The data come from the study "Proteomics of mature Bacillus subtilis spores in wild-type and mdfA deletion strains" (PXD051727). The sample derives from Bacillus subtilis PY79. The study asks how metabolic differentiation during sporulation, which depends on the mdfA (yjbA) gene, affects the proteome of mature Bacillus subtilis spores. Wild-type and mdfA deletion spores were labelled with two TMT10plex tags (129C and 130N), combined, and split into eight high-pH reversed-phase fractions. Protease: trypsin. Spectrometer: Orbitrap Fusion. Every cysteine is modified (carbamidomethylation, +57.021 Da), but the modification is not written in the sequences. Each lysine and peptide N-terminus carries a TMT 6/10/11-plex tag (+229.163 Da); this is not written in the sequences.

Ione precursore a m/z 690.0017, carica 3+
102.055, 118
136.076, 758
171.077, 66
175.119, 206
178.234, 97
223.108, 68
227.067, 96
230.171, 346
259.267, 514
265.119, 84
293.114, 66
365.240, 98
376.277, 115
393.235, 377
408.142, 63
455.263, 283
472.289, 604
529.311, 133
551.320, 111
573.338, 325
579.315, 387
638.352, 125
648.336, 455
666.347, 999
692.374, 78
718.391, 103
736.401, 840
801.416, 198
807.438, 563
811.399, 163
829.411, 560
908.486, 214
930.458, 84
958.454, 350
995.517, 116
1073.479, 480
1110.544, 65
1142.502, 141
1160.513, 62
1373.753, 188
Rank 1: YWSYEDSTAYTPSIR (very high, 99%)
Formula: C92[13C]4H135N20[15N]O30; Explained intensity: 87%; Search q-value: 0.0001; Protein match: Uncharacterized protein YhbB (yhbB, O31589); Position in protein: 284-298; Measured neutral mass: 2066.983 Da; Residues whose order the peaks leave open: P12-I14
Peaks accounted for:
102.055, 118 = imm(E)
136.076, 758 = imm(Y)
171.077, 66 = ?
175.119, 206 = y(1)
178.234, 97 = ?
223.108, 68 = ?
227.067, 96 = ?
230.171, 346 = intact tag
259.267, 514 = ?
265.119, 84 = internal-YT
293.114, 66 = internal-YE
365.240, 98 = a(1)
376.277, 115 = ?
393.235, 377 = b(1)
408.142, 63 = internal-YED
455.263, 283 = y(4)-NH3
472.289, 604 = y(4)
529.311, 133 = ?
551.320, 111 = a(2)
573.338, 325 = y(5)
579.315, 387 = b(2)
638.352, 125 = a(3)
648.336, 455 = b(3)-H2O
666.347, 999 = b(3)
692.374, 78 = ?
718.391, 103 = y(6)-H2O
736.401, 840 = y(6)
801.416, 198 = a(4)
807.438, 563 = y(7)
811.399, 163 = b(4)-H2O
829.411, 560 = b(4)
908.486, 214 = y(8)
930.458, 84 = a(5)
958.454, 350 = b(5)
995.517, 116 = y(9)
1073.479, 480 = b(6)
1110.544, 65 = y(10)
1142.502, 141 = b(7)-H2O
1160.513, 62 = b(7)
1373.753, 188 = ?